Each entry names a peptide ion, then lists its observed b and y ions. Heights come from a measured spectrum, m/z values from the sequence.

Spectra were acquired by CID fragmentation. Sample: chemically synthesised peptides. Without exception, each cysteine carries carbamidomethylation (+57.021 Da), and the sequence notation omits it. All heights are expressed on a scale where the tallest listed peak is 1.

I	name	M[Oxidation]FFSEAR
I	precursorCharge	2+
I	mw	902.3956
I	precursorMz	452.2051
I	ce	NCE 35
175.119 : 0.11 y1
246.156 : 0.27 y2
295.111 : 0.40 b2
305.153 : 0.06 y5²⁺
375.199 : 0.11 y3
378.687 : 0.03 y6²⁺
442.180 : 0.48 b3
462.231 : 0.54 y4
529.212 : 0.04 b4
609.299 : 1.00 y5
658.254 : 0.08 b5
729.291 : 0.05 b6
756.367 : 0.09 y6

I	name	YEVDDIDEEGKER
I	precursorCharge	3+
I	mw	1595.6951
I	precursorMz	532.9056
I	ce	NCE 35
175.119 : 0.01 y1
245.143 : 0.01 y4²⁺
293.113 : 0.14 b2
304.162 : 0.01 y2
309.664 : 0.01 y5²⁺
374.185 : 0.01 y6²⁺
392.182 : 0.01 b3
431.699 : 0.01 y7²⁺
432.257 : 0.01 y3
488.241 : 0.04 y8²⁺
489.278 : 0.01 y4
507.209 : 0.01 b4
545.754 : 0.03 y9²⁺
603.268 : 0.10 y10²⁺
618.321 : 0.01 y5
622.235 : 0.01 b5
647.278 : 0.01 b11²⁺
652.802 : 1.00 y11²⁺
711.799 : 0.01 b12²⁺
717.323 : 0.10 y12²⁺
735.320 : 0.01 b6
747.363 : 0.01 y6
850.346 : 0.01 b7
862.390 : 0.01 y7
975.474 : 0.01 y8
979.389 : 0.01 b8
1090.501 : 0.01 y9
1108.432 : 0.01 b9
1165.453 : 0.01 b10
1205.528 : 0.01 y10
1293.548 : 0.01 b11

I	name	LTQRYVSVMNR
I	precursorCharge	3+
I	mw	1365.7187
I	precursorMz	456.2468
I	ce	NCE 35
175.119 : 0.02 y1
210.605 : 0.02 y3²⁺
215.139 : 0.12 b2
250.153 : 0.01 b4²⁺
260.139 : 0.07 y4²⁺
289.162 : 0.06 y2
303.655 : 0.12 y5²⁺
331.685 : 0.07 b5²⁺
343.198 : 0.03 b3
353.189 : 0.02 y6²⁺
381.219 : 0.61 b6²⁺
420.202 : 0.47 y3
424.735 : 0.18 b7²⁺
474.269 : 0.13 b8²⁺
499.299 : 0.03 b4
512.771 : 0.08 y8²⁺
519.271 : 0.20 y4
539.789 : 0.10 b9²⁺
576.801 : 1.00 y9²⁺
596.811 : 0.01 b10²⁺
606.303 : 0.94 y5
627.325 : 0.35 y10²⁺
662.362 : 0.05 b5
705.371 : 0.03 y6
761.430 : 0.12 b6
848.462 : 0.06 b7
868.435 : 0.01 y7
947.531 : 0.01 b8

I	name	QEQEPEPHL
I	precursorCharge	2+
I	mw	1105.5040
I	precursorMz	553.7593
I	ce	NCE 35
258.108 : 0.20 b2
269.161 : 0.02 y2
296.658 : 0.01 y5²⁺
361.179 : 0.01 y6²⁺
366.214 : 0.29 y3
386.167 : 0.02 b3
425.209 : 0.04 y7²⁺
488.212 : 0.07 b8²⁺
489.730 : 0.01 y8²⁺
495.256 : 0.04 y4
515.210 : 0.09 b4
592.309 : 1.00 y5
612.262 : 0.01 b5
721.352 : 0.09 y6
741.305 : 0.08 b6
838.358 : 0.01 b7
849.410 : 0.07 y7
975.417 : 0.01 b8
978.453 : 0.01 y8

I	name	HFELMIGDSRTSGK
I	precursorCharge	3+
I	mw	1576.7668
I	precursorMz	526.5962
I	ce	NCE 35
204.134 : 0.02 y2
274.661 : 0.01 y5²⁺
285.135 : 0.23 b2
291.166 : 0.01 y3
318.177 : 0.83 y6²⁺
375.691 : 0.03 y7²⁺
386.197 : 0.02 b6²⁺
392.214 : 0.03 y4
404.201 : 0.09 y8²⁺
414.177 : 0.06 b3
460.743 : 0.15 y9²⁺
472.221 : 0.01 b8²⁺
548.315 : 0.01 y5
582.806 : 0.20 y11²⁺
593.787 : 0.04 b10²⁺
635.347 : 0.12 y6
644.311 : 0.02 b11²⁺
647.327 : 0.65 y12²⁺
658.302 : 0.41 b5
687.827 : 0.07 b12²⁺
716.338 : 0.17 b13²⁺
720.861 : 1.00 y13²⁺
750.374 : 0.11 y7
771.386 : 0.07 b6
807.396 : 0.38 y8
828.407 : 0.03 b7
920.480 : 0.09 y9
943.434 : 0.25 b8
1051.520 : 0.01 y10
1164.604 : 0.01 y11

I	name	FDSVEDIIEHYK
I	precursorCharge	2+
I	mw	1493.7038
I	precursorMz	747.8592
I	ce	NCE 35
263.103 : 0.09 b2
310.176 : 0.11 y2
350.135 : 0.09 b3
447.235 : 0.17 y3
449.203 : 0.10 b4
459.240 : 0.02 y7²⁺
573.295 : 0.07 y9²⁺
576.278 : 0.43 y4
578.246 : 0.07 b5
593.275 : 0.09 b10²⁺
616.812 : 1.00 y10²⁺
674.325 : 0.25 y11²⁺
674.806 : 0.25 b11²⁺
689.362 : 0.62 y5
693.273 : 0.16 b6
802.446 : 0.38 y6
806.357 : 0.13 b7
917.473 : 0.60 y7
919.441 : 0.11 b8
1046.515 : 0.70 y8
1048.483 : 0.09 b9
1145.584 : 0.13 y9
1185.542 : 0.16 b10
1232.616 : 0.15 y10
1347.643 : 0.06 y11
1348.606 : 0.13 b11

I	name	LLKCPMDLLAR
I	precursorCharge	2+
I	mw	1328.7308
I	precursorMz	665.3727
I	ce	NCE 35
227.175 : 0.02 b2
246.156 : 0.01 y2
294.179 : 0.01 y5²⁺
306.681 : 0.01 b5²⁺
355.270 : 0.05 b3
359.240 : 0.02 y3
372.201 : 0.01 b6²⁺
408.226 : 0.01 y7²⁺
429.714 : 0.01 b7²⁺
472.324 : 0.18 y4
486.256 : 0.01 b8²⁺
488.241 : 0.10 y8²⁺
515.301 : 0.53 b4
542.798 : 0.01 b9²⁺
552.289 : 0.85 y9²⁺
578.317 : 0.01 b10²⁺
587.351 : 0.03 y5
608.831 : 0.14 y10²⁺
612.354 : 0.02 b5
718.392 : 0.02 y6
743.394 : 0.01 b6
815.444 : 1.00 y7
858.421 : 0.12 b7
971.505 : 0.01 b8
975.475 : 0.82 y8
1084.589 : 0.01 b9
1103.570 : 0.11 y9
1155.626 : 0.02 b10
1216.654 : 0.01 y10

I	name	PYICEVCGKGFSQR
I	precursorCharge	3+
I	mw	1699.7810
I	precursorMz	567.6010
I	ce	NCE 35
175.119 : 0.01 y1
261.123 : 0.13 b2
269.143 : 0.01 y4²⁺
303.178 : 0.01 y2
374.207 : 0.05 b3
390.210 : 0.05 y3
390.212 : 0.05 y7²⁺
470.227 : 0.07 y8²⁺
519.761 : 0.12 y9²⁺
534.238 : 0.01 b4
537.278 : 0.03 y4
554.252 : 0.01 b9²⁺
582.762 : 0.01 b10²⁺
584.282 : 0.04 y10²⁺
594.299 : 0.11 y5
663.281 : 0.04 b5
664.298 : 0.41 y11²⁺
699.813 : 0.01 b12²⁺
720.840 : 1.00 y12²⁺
762.349 : 0.05 b6
779.416 : 0.02 y7
802.371 : 0.32 y13²⁺
922.380 : 0.01 b7
939.447 : 0.03 y8
979.401 : 0.01 b8
1038.515 : 0.01 y9
1107.496 : 0.01 b9
1167.557 : 0.01 y10

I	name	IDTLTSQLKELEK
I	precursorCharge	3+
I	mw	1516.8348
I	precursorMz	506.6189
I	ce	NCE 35
147.113 : 0.01 y1
195.123 : 0.01 y3²⁺
229.118 : 0.19 b2
276.155 : 0.01 y2
330.166 : 0.04 b3
380.234 : 0.01 y6²⁺
389.239 : 0.01 y3
443.250 : 0.03 b4
444.263 : 0.01 y7²⁺
487.779 : 0.21 y8²⁺
500.787 : 1.00 b9²⁺
518.282 : 0.01 y4
538.303 : 0.47 y9²⁺
544.298 : 0.01 b5
565.309 : 0.01 b10²⁺
594.845 : 0.15 y10²⁺
621.851 : 0.01 b11²⁺
631.330 : 0.01 b6
645.369 : 0.98 y11²⁺
686.372 : 0.01 b12²⁺
702.883 : 0.42 y12²⁺
759.388 : 0.01 b7
759.461 : 0.01 y6
872.472 : 0.01 b8
887.520 : 0.01 y7
974.552 : 0.01 y8
1075.599 : 0.01 y9
1129.610 : 0.01 b10